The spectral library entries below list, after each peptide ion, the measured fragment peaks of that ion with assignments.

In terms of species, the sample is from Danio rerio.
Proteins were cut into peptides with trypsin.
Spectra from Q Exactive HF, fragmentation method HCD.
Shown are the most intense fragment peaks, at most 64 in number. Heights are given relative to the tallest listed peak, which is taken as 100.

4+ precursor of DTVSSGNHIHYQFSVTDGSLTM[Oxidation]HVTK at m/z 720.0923
110.072 : 18 "H immonium"
120.081 : 33 "F immonium"
129.103 : 16 "y1-H2O"
136.076 : 21 "Y immonium"
144.066 : 27
147.113 : 18 "y1"
173.129 : 20
187.108 : 11 "int(VS)"
189.087 : 52 "a2"
199.071 : 24 "b2-H2O"
201.088 : 25
217.082 : 68 "b2"
248.162 : 17 "y2"
270.146 : 17
298.140 : 45 "b3-H2O"
330.147 : 12
348.156 : 25
484.291 : 12 "y4"
502.233 : 28
511.278 : 15
512.734 : 26
520.245 : 12
542.750 : 11
545.317 : 20
546.796 : 17
562.276 : 13
577.268 : 14
586.268 : 22
603.797 : 11
615.308 : 20
620.330 : 47
620.786 : 20
621.283 : 24
629.785 : 21
631.322 : 14 "y5"
635.805 : 11
656.322 : 11 "y17^3+"
660.342 : 23
668.383 : 11
670.309 : 49 "b12^2+"
679.320 : 14
702.363 : 18
711.364 : 74
732.372 : 44 "y6"
733.357 : 17
778.357 : 19 "b14-H2O^2+"
778.849 : 11 "b14-NH3^2+"
787.360 : 17 "b14^2+"
807.411 : 100
825.741 : 12 "y22^3+"
854.754 : 24 "y23^3+"
855.078 : 32
888.107 : 12
896.410 : 11
920.501 : 36
932.487 : 12 "y8"
989.516 : 24 "y9"
1021.544 : 61
1040.529 : 19 "y18^2+"
1092.585 : 35
1104.532 : 30 "y10"
1141.586 : 16 "y11-CH4SO"
1205.590 : 47 "y11"
1239.656 : 12
Reliability: confident, 99%